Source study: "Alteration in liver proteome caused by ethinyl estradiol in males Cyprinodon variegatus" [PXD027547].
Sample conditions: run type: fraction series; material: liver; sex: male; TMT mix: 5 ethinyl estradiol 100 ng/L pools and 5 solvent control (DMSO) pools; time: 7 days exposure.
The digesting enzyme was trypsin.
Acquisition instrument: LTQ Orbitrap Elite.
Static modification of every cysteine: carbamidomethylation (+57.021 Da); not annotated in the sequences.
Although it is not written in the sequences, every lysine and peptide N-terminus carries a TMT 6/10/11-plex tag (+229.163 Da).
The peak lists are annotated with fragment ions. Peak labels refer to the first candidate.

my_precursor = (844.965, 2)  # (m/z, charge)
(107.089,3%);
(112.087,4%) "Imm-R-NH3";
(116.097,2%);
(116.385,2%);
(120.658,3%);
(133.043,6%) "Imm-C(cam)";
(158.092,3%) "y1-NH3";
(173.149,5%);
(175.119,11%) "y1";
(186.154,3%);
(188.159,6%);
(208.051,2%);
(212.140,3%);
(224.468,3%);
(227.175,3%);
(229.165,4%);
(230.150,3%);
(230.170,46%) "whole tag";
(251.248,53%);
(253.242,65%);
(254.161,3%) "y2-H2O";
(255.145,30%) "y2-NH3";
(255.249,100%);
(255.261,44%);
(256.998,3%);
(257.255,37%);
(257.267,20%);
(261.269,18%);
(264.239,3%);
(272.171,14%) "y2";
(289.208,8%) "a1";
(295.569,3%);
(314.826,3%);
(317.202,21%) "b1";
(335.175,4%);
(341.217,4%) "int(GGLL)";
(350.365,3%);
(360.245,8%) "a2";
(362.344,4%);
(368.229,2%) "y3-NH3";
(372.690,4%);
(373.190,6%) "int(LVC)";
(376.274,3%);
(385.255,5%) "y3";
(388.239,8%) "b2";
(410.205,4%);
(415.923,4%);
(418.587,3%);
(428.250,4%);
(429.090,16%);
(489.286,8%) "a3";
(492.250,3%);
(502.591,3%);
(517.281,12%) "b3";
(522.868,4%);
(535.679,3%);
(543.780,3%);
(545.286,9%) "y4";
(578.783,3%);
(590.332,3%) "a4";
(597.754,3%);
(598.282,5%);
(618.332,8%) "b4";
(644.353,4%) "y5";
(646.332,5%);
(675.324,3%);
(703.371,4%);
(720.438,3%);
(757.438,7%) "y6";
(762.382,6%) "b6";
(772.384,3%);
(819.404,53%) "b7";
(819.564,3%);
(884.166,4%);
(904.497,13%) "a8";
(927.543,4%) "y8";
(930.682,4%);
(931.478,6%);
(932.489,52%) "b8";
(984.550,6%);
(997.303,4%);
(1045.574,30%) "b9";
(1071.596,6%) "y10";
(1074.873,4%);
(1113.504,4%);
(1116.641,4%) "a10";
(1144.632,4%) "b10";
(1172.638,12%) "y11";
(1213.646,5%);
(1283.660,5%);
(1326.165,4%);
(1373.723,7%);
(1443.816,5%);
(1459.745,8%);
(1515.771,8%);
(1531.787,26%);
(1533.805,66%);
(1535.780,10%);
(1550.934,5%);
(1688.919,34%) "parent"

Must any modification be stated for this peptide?
No, there is none to report.

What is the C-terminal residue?
Arginine (R)

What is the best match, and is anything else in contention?
SAETSGGLLVCLPR (very strong, 99%)

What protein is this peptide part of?
selenide, water dikinase (A0A3Q2E3W0), residues 250 to 263.

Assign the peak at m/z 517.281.
m/z 517.281, ion b3, the first 3 residues (SAE), charge 1+.

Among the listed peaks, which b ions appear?
b1, b2, b3, b4, b6, b7, b8, b9 and b10.